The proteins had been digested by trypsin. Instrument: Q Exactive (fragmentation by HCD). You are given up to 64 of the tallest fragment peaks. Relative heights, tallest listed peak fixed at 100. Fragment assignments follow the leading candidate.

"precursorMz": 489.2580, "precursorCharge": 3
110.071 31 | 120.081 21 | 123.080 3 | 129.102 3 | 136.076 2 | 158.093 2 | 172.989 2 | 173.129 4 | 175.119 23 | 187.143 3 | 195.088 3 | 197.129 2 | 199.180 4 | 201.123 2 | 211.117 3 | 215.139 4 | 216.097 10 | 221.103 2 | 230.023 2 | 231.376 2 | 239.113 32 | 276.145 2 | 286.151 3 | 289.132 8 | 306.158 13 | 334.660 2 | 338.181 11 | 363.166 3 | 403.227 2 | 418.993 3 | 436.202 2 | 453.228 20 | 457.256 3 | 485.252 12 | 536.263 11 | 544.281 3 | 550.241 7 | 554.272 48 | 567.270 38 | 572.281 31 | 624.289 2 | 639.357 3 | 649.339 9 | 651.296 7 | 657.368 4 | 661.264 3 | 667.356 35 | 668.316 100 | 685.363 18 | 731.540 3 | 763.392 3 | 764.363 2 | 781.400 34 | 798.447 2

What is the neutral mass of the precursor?
From (m/z − 1.00728) × 3 we get 1464.752 Da.

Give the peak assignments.
175.119 -> y1+ +R, 306.158 -> y2+ +M, 453.228 -> y3+ +F, 567.270 -> y4+ +N, 668.316 -> y5+ +T, 334.660 -> y5++, 781.400 -> y6+ +I, 239.113 -> b2+ +HT, 338.181 -> b3+ +V, 485.252 -> b4+ +F, 572.281 -> b5+ +S, 685.363 -> b6+ +I, 798.447 -> b7+ +I, 158.093 -> y1-NH3+, 289.132 -> y2-NH3+, 436.202 -> y3-NH3+, 550.241 -> y4-NH3+, 651.296 -> y5-NH3+, 763.392 -> y6-H2O+, 221.103 -> b2-H2O+, 554.272 -> b5-H2O+, 667.356 -> b6-H2O+, 211.117 -> a2+, 457.256 -> a4+, 657.368 -> a6+, 173.129 -> internal TV-CO, 187.143 -> internal IT-CO, 197.129 -> internal IT-H2O, 201.123 -> internal TV, 215.139 -> internal IT, 216.097 -> internal TN, 363.166 -> internal TNF, 110.071 -> immonium H, 120.081 -> immonium F

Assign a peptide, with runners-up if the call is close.
HTVFSIITNFMR, 99%

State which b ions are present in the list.
b2, b3, b4, b5, b6 and b7.